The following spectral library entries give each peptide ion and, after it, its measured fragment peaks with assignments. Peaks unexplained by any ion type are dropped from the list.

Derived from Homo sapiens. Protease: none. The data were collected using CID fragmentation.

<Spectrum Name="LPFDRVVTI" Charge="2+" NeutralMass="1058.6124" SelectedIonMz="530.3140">
<mz>183.149 211.144 233.149 414.242 455.757 464.762 473.771 702.414 728.408 827.477 849.482 928.523 946.534</mz>
<rel_int>6.9 7.1 31.2 7.3 13.6 24.2 100.0 11.0 10.0 71.5 38.9 12.5 12.3</rel_int>
<assignment>"a2" "b2" "y2" "b7²⁺" "b8-H2O²⁺" "b8²⁺" "y8²⁺" "y6" "b6" "b7" "y7" "b8" "y8"</assignment>
</Spectrum>
How sure: confident

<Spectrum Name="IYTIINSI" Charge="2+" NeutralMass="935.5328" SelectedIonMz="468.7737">
<mz>202.082 219.133 249.159 277.154 315.166 316.149 333.176 378.201 428.249 429.233 442.264 446.264 473.274 491.286 559.345 586.359 604.370 642.381 660.394 718.413 787.434 805.444</mz>
<rel_int>7.4 36.7 10.0 10.8 18.1 10.4 78.5 5.8 7.0 14.6 9.1 20.2 16.5 29.5 4.9 18.6 100.0 14.5 4.3 22.6 5.7 19.9</rel_int>
<assignment>"int(NS)" "y2" "a2" "b2" "y3-H2O" "y3-NH3" "y3" "b3" "y4-H2O" "y4-NH3" "int(TIIN)" "y4" "b4-H2O" "b4" "y5" "b5-H2O" "b5" "y6-H2O" "y6" "b6" "b7-H2O" "b7"</assignment>
</Spectrum>
How sure: confident

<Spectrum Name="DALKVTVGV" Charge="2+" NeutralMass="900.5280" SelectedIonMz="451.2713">
<mz>157.097 159.076 175.107 187.071 201.123 272.160 274.176 300.155 358.238 375.223 383.726 392.731 410.240 428.246 456.279 474.291 527.318 584.378 602.387 610.358 628.366 697.462 709.424 715.470 727.434 766.444 784.456</mz>
<rel_int>3.9 22.3 31.7 34.6 1.5 3.5 20.2 41.7 8.5 8.1 1.7 5.5 1.4 15.2 1.7 35.5 8.1 1.9 100.0 2.9 28.7 1.7 19.8 93.3 74.0 6.4 31.2</rel_int>
<assignment>"y2-H2O" "a2" "y2" "b2" "int(VT)" "a3" "y3" "b3" "y7²⁺" "y4" "b8-H2O²⁺" "b8²⁺" "b4-H2O" "b4" "y5-H2O" "y5" "b5" "y6-H2O" "y6" "b6-H2O" "b6" "y7-H2O" "b7-H2O" "y7" "b7" "b8-H2O" "b8"</assignment>
</Spectrum>
How sure: confident

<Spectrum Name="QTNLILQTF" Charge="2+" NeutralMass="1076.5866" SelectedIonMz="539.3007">
<mz>166.086 267.133 327.131 377.181 395.191 440.213 490.266 508.276 552.315 553.298 570.323 603.349 621.360 665.399 666.384 683.408 794.438 811.466 912.516</mz>
<rel_int>7.1 28.7 7.6 9.8 64.1 11.6 28.3 90.4 8.8 13.0 100.0 18.4 6.9 6.5 6.5 79.4 6.1 45.3 17.6</rel_int>
<assignment>"y1" "y2" "b3-NH3" "y3-H2O" "y3" "b4-NH3" "y4-H2O" "y4" "b5-H2O" "b5-NH3" "b5" "y5-H2O" "y5" "b6-H2O" "b6-NH3" "b6" "b7-NH3" "b7" "b8"</assignment>
</Spectrum>
How sure: confident